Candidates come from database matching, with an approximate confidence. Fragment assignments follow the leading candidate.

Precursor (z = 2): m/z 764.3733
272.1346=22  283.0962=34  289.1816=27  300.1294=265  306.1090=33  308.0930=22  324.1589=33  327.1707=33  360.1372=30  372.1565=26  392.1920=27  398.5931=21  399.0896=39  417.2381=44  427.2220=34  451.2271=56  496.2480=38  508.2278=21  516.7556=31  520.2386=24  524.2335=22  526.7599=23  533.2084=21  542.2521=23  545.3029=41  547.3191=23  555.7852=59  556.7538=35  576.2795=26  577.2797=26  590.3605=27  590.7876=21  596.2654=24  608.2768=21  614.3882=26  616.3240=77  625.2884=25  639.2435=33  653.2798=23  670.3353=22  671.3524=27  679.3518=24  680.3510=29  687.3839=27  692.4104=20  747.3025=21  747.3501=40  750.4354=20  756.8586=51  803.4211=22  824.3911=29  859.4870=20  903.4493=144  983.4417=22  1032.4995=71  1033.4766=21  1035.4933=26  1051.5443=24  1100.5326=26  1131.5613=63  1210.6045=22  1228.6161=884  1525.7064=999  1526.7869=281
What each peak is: 289.18 y3 +AAK; 417.24 y4 +Q; 545.30 y5 +Q; 687.38 y7 +AA; 903.45 y9 +TD; 1032.50 y10 +E; 516.76 y10++; 1131.56 y11 +V; 1228.62 y12 +P; 300.13 b2 +[Carbamidomethyl]-NQ; 496.25 b4 +PV; 625.29 b5 +E; 983.44 b9; 1210.60 y12-H2O; 670.34 y13-NH3++; 608.28 b5-NH3; 272.13 a2
Best match: [Carbamidomethyl]-NQPVETDAAQQAAK
Posterior probability: 0.70
Neutral mass: 1526.732 Da

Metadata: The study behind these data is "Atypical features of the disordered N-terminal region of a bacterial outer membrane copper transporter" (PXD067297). The material is from Caulobacter vibrioides NA1000. Recorded for this sample: strain: NA1000; medium: PYE. The protein sample was treated with trypsin for digestion. Instrument of acquisition: timsTOF Pro.